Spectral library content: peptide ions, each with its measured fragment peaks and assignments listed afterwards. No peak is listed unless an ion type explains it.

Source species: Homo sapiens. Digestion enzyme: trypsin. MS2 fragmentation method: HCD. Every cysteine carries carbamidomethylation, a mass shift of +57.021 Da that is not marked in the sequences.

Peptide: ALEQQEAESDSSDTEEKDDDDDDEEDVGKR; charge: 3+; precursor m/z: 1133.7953
(101.072,11) imm. Q
(157.134,96) a2
(175.119,62) y1
(185.129,100) b2
(240.098,87) EQ-H2O internal
(257.125,14) QQ internal
(258.108,53) EQ internal
(314.172,47) b3
(360.236,33) y3
(368.158,42) EQQ-H2O internal
(386.168,13) EQQ internal
(425.202,7) b4-NH3
(442.230,14) b4
(459.303,71) y4
(552.280,8) b5-H2O
(570.288,18) b5
(574.328,9) y5
(699.335,28) b6
(761.795,14) y13^2
(770.363,10) b7
(825.842,18) y14^2
(832.416,49) y7
(899.411,8) b8
(947.442,38) y8
(954.881,8) y16^2
(1062.474,18) y9
(1106.435,10) y19^2
(1106.934,15) y19^2+i
(1149.954,15) y20^2
(1177.500,42) y10
(1250.983,50) y22^2
(1292.523,34) y11
(1315.505,34) y23^2
(1351.023,58) y24^2
(1407.036,16) y25-NH3^2
(1407.554,55) y12
(1415.537,55) y25^2
(1479.574,14) y26^2
(1522.577,17) y13
Probability correct: 99%